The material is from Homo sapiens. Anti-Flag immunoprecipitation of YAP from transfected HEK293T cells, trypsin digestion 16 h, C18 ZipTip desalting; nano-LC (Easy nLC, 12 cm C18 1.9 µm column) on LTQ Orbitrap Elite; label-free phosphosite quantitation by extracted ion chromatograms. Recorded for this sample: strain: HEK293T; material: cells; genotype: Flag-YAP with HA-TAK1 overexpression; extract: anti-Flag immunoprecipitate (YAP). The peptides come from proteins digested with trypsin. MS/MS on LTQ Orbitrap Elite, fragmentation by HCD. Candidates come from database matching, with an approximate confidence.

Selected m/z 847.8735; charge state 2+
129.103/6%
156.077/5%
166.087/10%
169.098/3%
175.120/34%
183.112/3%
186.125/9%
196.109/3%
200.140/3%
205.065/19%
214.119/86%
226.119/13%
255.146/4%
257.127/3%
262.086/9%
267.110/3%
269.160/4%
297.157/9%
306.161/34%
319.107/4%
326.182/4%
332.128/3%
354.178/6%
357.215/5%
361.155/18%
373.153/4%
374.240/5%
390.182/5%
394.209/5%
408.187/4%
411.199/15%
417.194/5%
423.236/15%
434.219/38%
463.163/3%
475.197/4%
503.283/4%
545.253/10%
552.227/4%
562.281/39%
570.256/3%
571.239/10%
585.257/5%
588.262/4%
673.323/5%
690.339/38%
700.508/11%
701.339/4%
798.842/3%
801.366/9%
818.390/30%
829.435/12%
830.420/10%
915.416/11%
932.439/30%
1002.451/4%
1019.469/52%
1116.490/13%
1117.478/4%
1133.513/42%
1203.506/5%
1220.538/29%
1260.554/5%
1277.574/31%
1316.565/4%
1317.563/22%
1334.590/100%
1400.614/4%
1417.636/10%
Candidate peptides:
1. GGVM(ox)GGSNSNQQQQMR (0.99)
Modifications: oxidation on M4 | Theoretical neutral mass: 1693.7261 Da | Precursor mass error: +3.8 ppm | Intensity explained: 80% | Bonds covered: 13 of 15 | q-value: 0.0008 | Protein: Transcriptional coactivator YAP1 (YAP1, P46937) | Position in protein: 292-307 | Protein's organism: Homo sapiens | Neutral mass: 1693.732 Da | Specificity: one end was not made by the enzyme | Order not fixed by the main ion series: G1-V3
Annotated peaks: 175.120 (y1+), 306.161 (y2+), 434.219 (y3+), 562.281 (y4+), 690.339 (y5+), 818.390 (y6+), 932.439 (y7+), 1019.469 (y8+), 1133.513 (y9+), 1220.538 (y10+), 1277.574 (y11+), 1334.590 (y12+), 214.119 (b3+), 361.155 (b4+), 475.197 (b6+), 417.194 (y3-NH3+), 545.253 (y4-NH3+), 801.366 (y6-NH3+), 915.416 (y7-NH3+), 1002.451 (y8-NH3+), 1116.490 (y9-NH3+), 1260.554 (y11-NH3+), 1316.565 (y12-H2O+), 1317.563 (y12-NH3+), 1417.636 (y13-CH4SO+), 196.109 (b3-H2O+), 297.157 (b4-CH4SO+), 354.178 (b5-CH4SO+), 411.199 (b6-CH4SO+), 186.125 (a3+), 205.065 (internal-M(ox)G), 257.127 (internal-QQ), 262.086 (internal-M(ox)GG)